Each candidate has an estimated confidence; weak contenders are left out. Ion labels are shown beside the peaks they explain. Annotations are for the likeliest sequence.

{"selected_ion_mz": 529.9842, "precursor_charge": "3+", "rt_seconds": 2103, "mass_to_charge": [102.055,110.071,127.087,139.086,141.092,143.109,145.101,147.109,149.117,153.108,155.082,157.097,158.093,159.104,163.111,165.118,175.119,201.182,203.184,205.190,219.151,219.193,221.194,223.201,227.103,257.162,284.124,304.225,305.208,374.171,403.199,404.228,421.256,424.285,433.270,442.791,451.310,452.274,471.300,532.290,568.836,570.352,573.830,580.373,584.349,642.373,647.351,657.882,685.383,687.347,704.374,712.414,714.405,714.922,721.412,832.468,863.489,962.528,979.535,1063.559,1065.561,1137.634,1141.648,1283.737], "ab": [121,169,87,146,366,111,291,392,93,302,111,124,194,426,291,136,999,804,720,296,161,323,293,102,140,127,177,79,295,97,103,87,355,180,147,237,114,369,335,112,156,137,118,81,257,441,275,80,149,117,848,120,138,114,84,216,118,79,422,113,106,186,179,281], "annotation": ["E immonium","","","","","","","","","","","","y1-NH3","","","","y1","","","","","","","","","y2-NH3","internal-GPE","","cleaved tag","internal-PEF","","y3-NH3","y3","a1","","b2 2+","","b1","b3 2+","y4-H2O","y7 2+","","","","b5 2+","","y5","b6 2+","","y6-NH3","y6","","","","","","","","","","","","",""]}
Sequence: [iTRAQ8plex]-FK[iTRAQ8plex]GPEFVR
Confidence: confident
Close rivals: none
Modifications: an iTRAQ 8-plex tag on the N-terminus and an iTRAQ 8-plex tag on K2
Elemental formula: C61[13C]14H118N18[15N]2O17
Calculated monoisotopic mass: 1586.9394 Da
Mass error: -5.4 ppm
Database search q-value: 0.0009
Protein's organism: Capra hircus
Residues whose order the peaks leave open: P4-E5

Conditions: Source species: Capra hircus. Experimental condition: strain: Anhui white goat; material: ovary; itraq mix: prepubertal and pubertal ovaries. Proteolysis was carried out with trypsin. What were the spectra measured on? Q Exactive HF.